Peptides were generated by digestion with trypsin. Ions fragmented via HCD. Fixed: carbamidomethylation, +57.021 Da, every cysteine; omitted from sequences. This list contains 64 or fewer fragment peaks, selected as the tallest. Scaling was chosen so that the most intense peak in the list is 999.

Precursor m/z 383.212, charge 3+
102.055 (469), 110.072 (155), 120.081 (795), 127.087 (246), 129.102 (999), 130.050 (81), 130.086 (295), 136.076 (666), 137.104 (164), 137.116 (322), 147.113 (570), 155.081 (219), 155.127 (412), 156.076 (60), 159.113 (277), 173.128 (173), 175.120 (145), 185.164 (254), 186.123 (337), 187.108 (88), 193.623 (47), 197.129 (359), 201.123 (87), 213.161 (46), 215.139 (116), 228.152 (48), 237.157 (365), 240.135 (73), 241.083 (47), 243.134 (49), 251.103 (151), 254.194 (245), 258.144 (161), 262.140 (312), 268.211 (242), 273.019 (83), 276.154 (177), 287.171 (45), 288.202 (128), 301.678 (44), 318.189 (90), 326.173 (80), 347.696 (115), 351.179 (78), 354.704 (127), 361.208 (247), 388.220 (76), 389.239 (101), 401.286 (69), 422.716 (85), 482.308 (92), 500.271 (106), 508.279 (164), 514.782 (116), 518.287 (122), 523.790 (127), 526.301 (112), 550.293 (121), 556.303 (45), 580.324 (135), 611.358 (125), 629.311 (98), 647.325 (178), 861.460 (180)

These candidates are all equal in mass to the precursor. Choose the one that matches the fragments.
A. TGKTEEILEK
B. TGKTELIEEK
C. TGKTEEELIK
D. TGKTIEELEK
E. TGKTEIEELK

Answer: D, TGKTIEELEK. Matched b and y ions by option: 7 for A, 7 for B, 5 for C, 9 for D and 7 for E.

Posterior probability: 99%
Identified fragments:
| m/z | ion |
|---|---|
| 102.055 | Imm-E |
| 129.102 | y1-H2O |
| 130.086 | y1-NH3 |
| 147.113 | y1 |
| 258.144 | y2-H2O |
| 276.154 | y2 |
| 287.171 | b3 |
| 388.220 | b4 |
| 389.239 | y3 |
| 422.716 | y7-NH3(2+) |
| 500.271 | y4-H2O |
| 514.782 | y9-H2O(2+) |
| 518.287 | y4 |
| 523.790 | y9(2+) |
| 629.311 | y5-H2O |
| 647.325 | y5 |
| 861.460 | y7 |